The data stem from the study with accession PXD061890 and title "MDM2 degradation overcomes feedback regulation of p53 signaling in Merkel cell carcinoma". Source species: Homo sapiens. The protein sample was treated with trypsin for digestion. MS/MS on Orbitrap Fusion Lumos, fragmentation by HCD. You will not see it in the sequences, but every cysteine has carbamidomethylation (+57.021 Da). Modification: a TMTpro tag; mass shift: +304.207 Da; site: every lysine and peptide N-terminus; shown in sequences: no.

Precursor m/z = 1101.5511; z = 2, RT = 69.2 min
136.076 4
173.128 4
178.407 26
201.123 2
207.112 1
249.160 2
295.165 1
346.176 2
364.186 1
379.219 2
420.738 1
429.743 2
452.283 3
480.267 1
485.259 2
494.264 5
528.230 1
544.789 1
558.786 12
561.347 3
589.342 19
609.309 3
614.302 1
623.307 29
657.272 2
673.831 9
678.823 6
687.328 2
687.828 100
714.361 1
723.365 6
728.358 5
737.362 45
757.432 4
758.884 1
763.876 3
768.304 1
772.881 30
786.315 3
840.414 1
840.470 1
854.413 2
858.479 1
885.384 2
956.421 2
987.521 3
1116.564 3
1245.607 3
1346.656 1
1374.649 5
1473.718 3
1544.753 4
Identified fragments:
295.165	y2 +LY
452.283	b1 +F
589.342	b2 +H
757.432	b4 +PA
858.479	b5 +T
987.521	b6 +E
1116.564	b7 +E
1245.607	b8 +E
623.307	b8 2+
1374.649	b9 +E
687.828	b9 2+
1473.718	b10 +V
737.362	b10 2+
1544.753	b11 +A
772.881	b11 2+
854.413	b12 2+ +Y
364.186	y3-H2O
840.470	b5-H2O
614.302	b8-H2O 2+
678.823	b9-H2O 2+
728.358	b10-H2O 2+
763.876	b11-H2O 2+
561.347	a2
1346.656	a9
173.128	internal IS-CO
201.123	internal IS
528.230	internal PATEE
657.272	internal PATEEE
136.076	imm. Y
Peptide: FHPATEEEEVAYISLY
ID confidence: firm
Mods: only the fixed ones; Precursor mass error: +1.1 ppm; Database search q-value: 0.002; Neutral mass: 2201.088 Da